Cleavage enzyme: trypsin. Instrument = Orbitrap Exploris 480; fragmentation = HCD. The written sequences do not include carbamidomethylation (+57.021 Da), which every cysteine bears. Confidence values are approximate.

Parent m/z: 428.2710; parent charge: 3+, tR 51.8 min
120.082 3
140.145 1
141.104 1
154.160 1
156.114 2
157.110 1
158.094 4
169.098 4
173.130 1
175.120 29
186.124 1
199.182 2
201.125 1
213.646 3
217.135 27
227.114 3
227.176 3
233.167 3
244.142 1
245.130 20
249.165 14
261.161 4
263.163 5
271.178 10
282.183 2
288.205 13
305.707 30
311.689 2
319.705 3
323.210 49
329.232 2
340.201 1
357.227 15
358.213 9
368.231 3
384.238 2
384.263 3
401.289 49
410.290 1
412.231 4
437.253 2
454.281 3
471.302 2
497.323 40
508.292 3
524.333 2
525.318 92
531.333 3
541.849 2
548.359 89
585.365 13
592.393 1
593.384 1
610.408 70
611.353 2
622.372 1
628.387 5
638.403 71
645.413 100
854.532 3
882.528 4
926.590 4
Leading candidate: LSRPALPFILR
Confidence: almost certain, 99%
Mass error: -0.7 ppm | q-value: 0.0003 | Peptide ends: one end was not made by the enzyme | Order not shown by the fragments: none
Annotated peaks: 645.41 is y5 | 525.32 is b5 | 548.36 is y4 | 638.40 is b6 | 610.41 is a6 | 323.21 is y5^2 | 401.29 is y3 | 497.32 is a5 | 175.12 is y1 | 217.14 is int PF-CO | 245.13 is int PF | 357.23 is b3 | 585.37 is y10^2 | 288.21 is y2 | 271.18 is y2-NH3 | 358.21 is int LPF | 628.39 is y5-NH3 | 263.16 is b5^2 | 169.10 is int PA | 412.23 is int SRPA | 261.16 is int FI | 926.59 is y8 | 158.09 is y1-NH3 | 882.53 is b8 | 233.17 is int FI-CO | 368.23 is b7^2 | 854.53 is a8 | 319.71 is b6^2 | 227.18 is int IL | 120.08 is Imm-F | 531.33 is y4-NH3 | 454.28 is b4 | 384.26 is y3-NH3 | 508.29 is b5-NH3 | 199.18 is int IL-CO | 471.30 is int LPFI | 282.18 is int PAL | 329.23 is a3 | 541.85 is y9^2 | 437.25 is b4-NH3 | 157.11 is y1-H2O | 173.13 is a2 | 340.20 is b3-NH3 | 244.14 is int SR | 201.13 is b2 | 141.10 is int PA-CO